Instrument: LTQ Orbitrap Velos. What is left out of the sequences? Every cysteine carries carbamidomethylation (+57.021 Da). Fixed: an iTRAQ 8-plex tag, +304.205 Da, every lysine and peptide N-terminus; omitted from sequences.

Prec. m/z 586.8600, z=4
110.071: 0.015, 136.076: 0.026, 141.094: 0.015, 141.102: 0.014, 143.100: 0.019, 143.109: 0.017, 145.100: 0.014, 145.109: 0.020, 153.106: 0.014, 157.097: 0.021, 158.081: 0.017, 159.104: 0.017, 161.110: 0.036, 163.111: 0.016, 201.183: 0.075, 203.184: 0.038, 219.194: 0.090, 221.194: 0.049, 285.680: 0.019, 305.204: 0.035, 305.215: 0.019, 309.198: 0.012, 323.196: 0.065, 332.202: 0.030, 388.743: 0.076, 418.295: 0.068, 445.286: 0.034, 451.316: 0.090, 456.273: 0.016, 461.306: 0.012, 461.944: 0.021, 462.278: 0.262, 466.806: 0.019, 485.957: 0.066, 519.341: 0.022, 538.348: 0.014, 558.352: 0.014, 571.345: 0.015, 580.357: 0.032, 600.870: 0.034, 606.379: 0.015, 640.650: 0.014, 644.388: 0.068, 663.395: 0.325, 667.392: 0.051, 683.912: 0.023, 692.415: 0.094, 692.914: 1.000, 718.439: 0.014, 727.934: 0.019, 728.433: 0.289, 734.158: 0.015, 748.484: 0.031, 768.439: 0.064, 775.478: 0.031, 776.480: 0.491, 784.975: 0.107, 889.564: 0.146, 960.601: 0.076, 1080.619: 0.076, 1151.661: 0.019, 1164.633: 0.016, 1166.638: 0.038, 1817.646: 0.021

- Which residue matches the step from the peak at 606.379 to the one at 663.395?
  The two peaks differ by 57.016; this matches glycine (G), residue mass 57.021.

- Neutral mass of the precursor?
  M = (m/z − 1.00728) × 4 = 2343.411 Da.

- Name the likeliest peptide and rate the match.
  #1 ITSGLLAPSKTSEK (99%)

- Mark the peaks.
  y7²⁺ = 692.914, b5 = 776.480, b4 = 663.395, y8²⁺ = 728.433, y7³⁺ = 462.278, b6 = 889.564, y9²⁺ = 784.975, y1 = 451.316, b7 = 960.601, b1 = 418.295, y6²⁺ = 644.388, y8³⁺ = 485.957, y4 = 768.439, y3 = 667.392, y5²⁺ = 600.870, y2 = 580.357, a5 = 748.484, y7-H2O²⁺ = 683.912, b2 = 519.341, intact tag = 305.215, b3 = 606.379, internal PSKT = 718.439

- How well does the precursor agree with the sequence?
  Compared with the calculated m/z (586.8608), the error amounts to -1.4 ppm.

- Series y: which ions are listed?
  y1, y2, y3, y4, y5, y6, y7, y8 and y9.

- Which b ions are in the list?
  b1, b2, b3, b4, b5, b6 and b7.